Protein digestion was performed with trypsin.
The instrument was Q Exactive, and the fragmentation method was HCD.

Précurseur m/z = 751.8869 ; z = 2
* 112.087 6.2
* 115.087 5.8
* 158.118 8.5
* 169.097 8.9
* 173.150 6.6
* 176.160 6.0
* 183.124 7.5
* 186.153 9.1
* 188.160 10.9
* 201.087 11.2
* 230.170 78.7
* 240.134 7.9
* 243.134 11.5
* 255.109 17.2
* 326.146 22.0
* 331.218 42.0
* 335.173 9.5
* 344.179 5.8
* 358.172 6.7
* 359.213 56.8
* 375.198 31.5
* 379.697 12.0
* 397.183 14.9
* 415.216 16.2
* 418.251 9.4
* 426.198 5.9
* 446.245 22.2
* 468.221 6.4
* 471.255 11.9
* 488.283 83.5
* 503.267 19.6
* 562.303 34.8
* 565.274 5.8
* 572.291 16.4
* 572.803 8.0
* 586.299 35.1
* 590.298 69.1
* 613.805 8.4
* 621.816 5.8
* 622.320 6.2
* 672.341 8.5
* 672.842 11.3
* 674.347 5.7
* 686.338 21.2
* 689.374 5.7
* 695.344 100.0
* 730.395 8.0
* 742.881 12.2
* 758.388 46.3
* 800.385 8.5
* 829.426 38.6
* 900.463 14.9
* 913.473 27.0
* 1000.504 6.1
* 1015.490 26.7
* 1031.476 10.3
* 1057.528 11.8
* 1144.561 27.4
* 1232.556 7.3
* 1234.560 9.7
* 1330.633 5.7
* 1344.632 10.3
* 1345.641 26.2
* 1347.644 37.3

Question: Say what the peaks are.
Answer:
488.283 → y4
674.347 → y6
913.473 → y9
1000.504 → y10
1057.528 → y11
1144.561 → y12
359.213 → b1
446.245 → b2
503.267 → b3
590.298 → b4
758.388 → b6
829.426 → b7
900.463 → b8
1015.490 → b9
586.299 → b10²⁺
621.816 → b11²⁺
686.338 → b12²⁺
243.134 → y2-H2O
471.255 → y4-NH3
572.291 → b4-H2O
331.218 → a1
418.251 → a2
562.303 → a4
730.395 → a6
742.881 → prec-H2O²⁺
169.097 → int PA
201.087 → int AE
240.134 → int PAA
426.198 → int PAAAD
112.087 → Imm-R-NH3
230.170 → whole tag
622.320 → b11²⁺ 13C

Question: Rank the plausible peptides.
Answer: (tmt)-ESGSPAAADRAEL - high, 99%

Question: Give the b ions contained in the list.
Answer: b1, b2, b3, b4, b6, b7, b8, b9, b10, b11 and b12.

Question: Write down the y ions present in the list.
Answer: y4, y6, y9, y10, y11 and y12.

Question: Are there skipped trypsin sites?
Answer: The peptide has 1, after R10.